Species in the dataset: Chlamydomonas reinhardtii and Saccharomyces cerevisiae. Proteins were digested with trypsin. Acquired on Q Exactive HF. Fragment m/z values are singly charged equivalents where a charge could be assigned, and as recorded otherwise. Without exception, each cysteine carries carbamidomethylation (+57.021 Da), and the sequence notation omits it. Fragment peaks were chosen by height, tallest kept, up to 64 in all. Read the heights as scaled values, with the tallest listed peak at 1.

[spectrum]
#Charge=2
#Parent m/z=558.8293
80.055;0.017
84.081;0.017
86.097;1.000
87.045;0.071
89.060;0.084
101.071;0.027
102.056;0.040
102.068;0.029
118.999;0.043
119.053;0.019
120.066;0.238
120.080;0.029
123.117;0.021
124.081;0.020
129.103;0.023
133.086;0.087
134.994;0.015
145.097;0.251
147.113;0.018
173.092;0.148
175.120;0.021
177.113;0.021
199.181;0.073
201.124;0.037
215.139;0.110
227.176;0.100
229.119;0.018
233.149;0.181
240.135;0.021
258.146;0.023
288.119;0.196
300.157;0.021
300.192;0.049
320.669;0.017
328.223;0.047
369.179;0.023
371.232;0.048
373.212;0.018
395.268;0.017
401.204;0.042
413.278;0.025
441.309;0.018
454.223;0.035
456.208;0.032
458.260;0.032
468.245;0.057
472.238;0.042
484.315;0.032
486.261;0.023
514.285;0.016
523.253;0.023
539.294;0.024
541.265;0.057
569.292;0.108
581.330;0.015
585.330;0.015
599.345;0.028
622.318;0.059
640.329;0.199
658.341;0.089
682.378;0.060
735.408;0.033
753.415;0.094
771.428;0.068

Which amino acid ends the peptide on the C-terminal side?
The residue is threonine (T).

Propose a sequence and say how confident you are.
TADLASVLLLT, 99%

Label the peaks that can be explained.
ion	m/z
y1	120.066
y2	233.149
b2	173.092
b3	288.119
b4	401.204
b5	472.238
b7	658.341
b8	771.428
y1-18	102.056
y2-18	215.139
y3-18	328.223
y4-18	441.309
b6-18	541.265
b7-18	640.329
b8-18	753.415
a2	145.097
int. LL-28	199.181
int. DL-28	201.124
int. LL	227.176
int. DL	229.119
int. ASV-18	240.135
int. ASV	258.146
int. ADL	300.157
int. SVL	300.192
int. LASV	371.232
int. SVLL	413.278
imm L/I	86.097

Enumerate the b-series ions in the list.
b2, b3, b4, b5, b7 and b8.

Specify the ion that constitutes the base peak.
m/z 86.097 represents imm L/I, namely the immonium ion of leucine or isoleucine.

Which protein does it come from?
Multifunctional protein URA2 (URA2, P07259, Saccharomyces cerevisiae), residues 1635 to 1645.